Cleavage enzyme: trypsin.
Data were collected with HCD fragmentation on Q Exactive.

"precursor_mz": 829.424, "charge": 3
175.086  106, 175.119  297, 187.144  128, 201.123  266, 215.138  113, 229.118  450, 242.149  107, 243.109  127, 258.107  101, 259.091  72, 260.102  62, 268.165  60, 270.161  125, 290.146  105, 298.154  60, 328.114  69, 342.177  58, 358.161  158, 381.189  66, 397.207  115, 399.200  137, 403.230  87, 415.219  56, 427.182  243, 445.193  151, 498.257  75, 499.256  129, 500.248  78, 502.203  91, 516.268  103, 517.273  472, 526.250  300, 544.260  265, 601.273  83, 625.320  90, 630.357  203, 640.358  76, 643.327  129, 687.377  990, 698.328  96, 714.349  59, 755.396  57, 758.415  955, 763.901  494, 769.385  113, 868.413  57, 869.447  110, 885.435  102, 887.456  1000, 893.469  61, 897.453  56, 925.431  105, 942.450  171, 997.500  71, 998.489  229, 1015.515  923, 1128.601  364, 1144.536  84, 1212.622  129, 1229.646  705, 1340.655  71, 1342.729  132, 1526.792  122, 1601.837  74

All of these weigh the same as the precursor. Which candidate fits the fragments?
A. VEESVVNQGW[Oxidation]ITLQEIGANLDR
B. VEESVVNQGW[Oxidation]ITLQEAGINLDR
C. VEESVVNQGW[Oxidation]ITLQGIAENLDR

It's B: VEESVVNQGW[Oxidation]ITLQEAGINLDR. Matched b and y ions stand at 19 for A, 21 for B and 18 for C.

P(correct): 90%
Fragment assignments: 175.119: y1, 290.146: y2, 403.230: y3, 517.273: y4, 630.357: y5, 687.377: y6, 758.415: y7, 887.456: y8, 1015.515: y9, 1128.601: y10, 1229.646: y11, 1342.729: y12, 1601.837: y14, 229.118: b2, 358.161: b3, 445.193: b4, 544.260: b5, 643.327: b6, 885.435: b8, 942.450: b9, 1144.536: b10, 499.256: y4-H2O, 500.248: y4-NH3, 869.447: y8-H2O, 997.500: y9-H2O, 998.489: y9-NH3, 1212.622: y11-NH3, 1526.792: y13-H2O, 763.901: y13-H2O++, 427.182: b4-H2O, 526.250: b5-H2O, 625.320: b6-H2O, 925.431: b9-NH3, 1340.655: b12-H2O, 201.123: a2, 516.268: a5, 187.144: internal IT-CO, 215.138: internal IT, 242.149: internal LQ, 243.109: internal NQ, 258.107: internal QE, 259.091: internal EE, 260.102: internal GW[Oxidation], 342.177: internal VNQ, 399.200: internal VNQG, 415.219: internal ESVV, 502.203: internal NQGW[Oxidation]